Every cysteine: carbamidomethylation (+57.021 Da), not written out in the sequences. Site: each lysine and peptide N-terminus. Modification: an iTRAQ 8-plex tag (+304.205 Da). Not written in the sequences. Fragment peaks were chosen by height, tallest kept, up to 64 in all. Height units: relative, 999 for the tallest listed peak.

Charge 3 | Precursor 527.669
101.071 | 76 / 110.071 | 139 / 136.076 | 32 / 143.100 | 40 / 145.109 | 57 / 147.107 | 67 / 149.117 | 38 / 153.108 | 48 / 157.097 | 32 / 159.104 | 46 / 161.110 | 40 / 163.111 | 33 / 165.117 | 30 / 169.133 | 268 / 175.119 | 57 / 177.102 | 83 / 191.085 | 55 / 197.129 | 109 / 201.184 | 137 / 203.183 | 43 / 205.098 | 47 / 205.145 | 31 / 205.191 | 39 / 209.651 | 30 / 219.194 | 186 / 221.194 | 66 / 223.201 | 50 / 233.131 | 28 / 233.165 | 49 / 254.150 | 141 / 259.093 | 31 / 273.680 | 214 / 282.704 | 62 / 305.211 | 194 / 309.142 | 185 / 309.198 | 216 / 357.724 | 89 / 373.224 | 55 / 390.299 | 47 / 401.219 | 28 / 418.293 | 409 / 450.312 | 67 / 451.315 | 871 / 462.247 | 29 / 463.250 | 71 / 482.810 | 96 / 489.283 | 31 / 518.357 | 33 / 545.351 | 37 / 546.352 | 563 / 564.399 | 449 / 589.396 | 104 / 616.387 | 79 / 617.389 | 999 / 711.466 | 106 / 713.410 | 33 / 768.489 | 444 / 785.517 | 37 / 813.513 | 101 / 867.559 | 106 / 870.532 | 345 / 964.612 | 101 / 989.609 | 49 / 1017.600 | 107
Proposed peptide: LQAPVGFLK
Estimated probability: 99%
Modifications: only the fixed ones
Monoisotopic mass: 1579.9911 Da
Intensity explained: 71%
Bond coverage: 8 of 8
Species: Phaeodactylum tricornutum
Residues whose order the peaks leave open: none
Matched peaks: 451.315: y1+, 564.399: y2+, 282.704: y2++, 711.466: y3+, 768.489: y4+, 867.559: y5+, 964.612: y6+, 482.810: y6++, 418.293: b1+, 546.352: b2+, 617.389: b3+, 813.513: b5+, 870.532: b6+, 1017.600: b7+, 390.299: a1+, 518.357: a2+, 589.396: a3+, 785.517: a5+, 989.609: a7+, 157.097: int. VG, 169.133: int. PV-CO, 177.102: int. GF-CO, 197.129: int. PV, 205.098: int. GF, 254.150: int. PVG, 401.219: int. PVGF, 101.071: immonium Q, 305.211: whole tag

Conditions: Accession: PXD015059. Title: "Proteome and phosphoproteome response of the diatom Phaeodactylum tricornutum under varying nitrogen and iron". This sample is of Phaeodactylum tricornutum origin. Sample conditions: material: cells. Digestion was done with trypsin. Instrument of acquisition: LTQ Orbitrap Velos.